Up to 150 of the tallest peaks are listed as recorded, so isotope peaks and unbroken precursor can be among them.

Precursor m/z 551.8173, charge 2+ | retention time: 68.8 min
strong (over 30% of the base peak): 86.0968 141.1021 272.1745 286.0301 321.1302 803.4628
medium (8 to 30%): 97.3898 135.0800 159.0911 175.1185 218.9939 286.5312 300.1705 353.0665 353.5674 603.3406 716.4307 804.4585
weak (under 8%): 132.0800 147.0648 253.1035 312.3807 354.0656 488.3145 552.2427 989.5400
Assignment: IWSIDSILR, probability 99%
Modified residues: none
Theoretical neutral mass: 1101.6182 Da
Mass error: +1.6 ppm
Share of listed intensity explained: 51%
Backbone bonds with an ion: 6 of 8
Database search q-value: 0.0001
Protein's organism: Saccharomyces cerevisiae
Precursor neutral mass: 1101.620 Da
Stretches of unproven order: S6-L8
Annotated peaks: immonium L/I 86.0968, immonium W 159.0911, y1 175.1185, a2 272.1745, b2 300.1705, y4 488.3145, y5 603.3406, y6 716.4307, y7 803.4628, y8 989.5400

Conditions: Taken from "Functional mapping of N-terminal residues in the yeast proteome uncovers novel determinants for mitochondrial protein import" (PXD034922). organism=Saccharomyces cerevisiae. Sample conditions: strain: BY4741; material: cells; genotype: NAT3-protein A tagged; treatment: bait Nat3p (NatB); extract: IgG affinity purification of translating ribosomes (sel-TRAP). Protease: trypsin. MS2 spectra: HCD, acquired on Q Exactive.